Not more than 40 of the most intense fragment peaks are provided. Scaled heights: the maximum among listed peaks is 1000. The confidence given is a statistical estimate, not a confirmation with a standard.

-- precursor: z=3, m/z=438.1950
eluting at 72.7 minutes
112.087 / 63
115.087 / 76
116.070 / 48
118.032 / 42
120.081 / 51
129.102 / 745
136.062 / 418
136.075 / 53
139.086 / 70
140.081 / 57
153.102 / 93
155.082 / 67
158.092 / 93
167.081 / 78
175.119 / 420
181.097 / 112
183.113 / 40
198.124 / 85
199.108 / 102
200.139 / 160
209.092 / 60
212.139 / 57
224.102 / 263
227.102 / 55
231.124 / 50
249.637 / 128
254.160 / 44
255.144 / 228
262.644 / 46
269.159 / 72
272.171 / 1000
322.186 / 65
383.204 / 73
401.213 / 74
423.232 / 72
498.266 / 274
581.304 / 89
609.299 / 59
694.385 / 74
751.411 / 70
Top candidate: AKS[+79.9663]PGLT[+79.9663]PEPR
Confidence: firm
Modifications: phosphorylation on S3 and phosphorylation on T7
Molecular formula: C50H87N15O22P2
Theoretical neutral mass: 1311.5625 Da
Error: +0.5 ppm
Matched intensity: 57%
Backbone bonds with an ion: 5 of 10
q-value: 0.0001
Taxon: Homo sapiens
Precursor neutral mass: 1311.563 Da
Fragment annotation: 272.171 (y2), 175.119 (y1), 498.266 (y4), 255.144 (y2-NH3), 200.139 (b2), 249.637 (y4²⁺), 199.108 (internal PE-CO), 158.092 (y1-NH3), 581.304 (y5-H3PO4), 694.385 (y6-H3PO4), 401.213 (y3), 383.204 (y3-H2O), 269.159 (b3-H3PO4), 423.232 (b5-H3PO4), 751.411 (y7-H3PO4), 155.082 (internal PG), 112.087 (Imm-R-NH3), 209.092 (internal PE-H2O), 227.102 (internal PE), 254.160 (y2-H2O), 183.113 (b2-NH3)

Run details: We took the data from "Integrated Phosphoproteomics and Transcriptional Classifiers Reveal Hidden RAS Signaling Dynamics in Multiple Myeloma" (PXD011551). The specimen is from Homo sapiens. Sample details: health: multiple myeloma; strain: MM.1S; extract: phosphopeptide enrichment (Fe3+-IMAC). Proteins were digested with trypsin. The peptide ions were fragmented by HCD; the mass spectrometer was Q Exactive Plus.